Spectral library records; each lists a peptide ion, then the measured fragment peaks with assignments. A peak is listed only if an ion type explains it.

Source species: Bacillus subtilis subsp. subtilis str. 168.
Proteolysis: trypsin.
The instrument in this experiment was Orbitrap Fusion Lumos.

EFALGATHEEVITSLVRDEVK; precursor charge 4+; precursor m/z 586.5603
-----
628.334, 100.0 y_17+++
666.029, 26.7 y_18+++
689.708, 22.1 y_19+++
582.058, 12.3 p-H2O++++
582.309, 9.8 p-NH3++++
249.123, 8.4 a_2
609.327, 8.3 y_16+++
330.145, 8.2 b_3-H2O
443.229, 7.5 b_4-H2O
246.181, 5.9 y_2
551.965, 4.5 y_14+++
758.914, 4.3 y_13++
500.250, 3.6 b_5-H2O
259.108, 3.5 b_2-H2O
517.533, 3.3 y_19++++
277.118, 3.1 b_2
941.997, 3.1 y_17++
499.773, 2.8 y_18++++
517.783, 2.7 y_19++++ 13C
500.025, 2.7 y_18++++ 13C
827.444, 2.6 y_14++
629.873, 2.2 y_11++
523.796, 1.9 y_9++
580.338, 1.9 y_10++
348.155, 1.8 b_3
-----
Assignment confidence: 99%